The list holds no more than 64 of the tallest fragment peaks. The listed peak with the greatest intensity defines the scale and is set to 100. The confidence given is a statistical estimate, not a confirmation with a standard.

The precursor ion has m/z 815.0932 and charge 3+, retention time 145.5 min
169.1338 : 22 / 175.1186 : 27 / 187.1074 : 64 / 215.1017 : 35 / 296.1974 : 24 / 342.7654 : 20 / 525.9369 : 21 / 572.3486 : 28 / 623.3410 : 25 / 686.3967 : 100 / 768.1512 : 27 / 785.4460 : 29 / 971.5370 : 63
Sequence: DVAPVVGFLATDASEWVNGQIVR
Conf.: about even, 60%
Close rivals: none
Precursor neutral mass: 2442.258 Da
Peak annotations:
  686.3967 y(6)
  187.1074 a(2)
  971.5370 y(8)
  215.1017 b(2)
  572.3486 y(5)
  175.1186 y(1)
  296.1974 int. PVV

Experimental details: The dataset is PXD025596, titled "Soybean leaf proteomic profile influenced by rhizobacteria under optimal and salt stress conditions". Organism: Glycine max. Experimental condition: material: leaf; setting: growth chamber, vermiculite; time: 28 days after planting. Peptides were produced with trypsin as the protease. Acquisition was done on Q Exactive HF.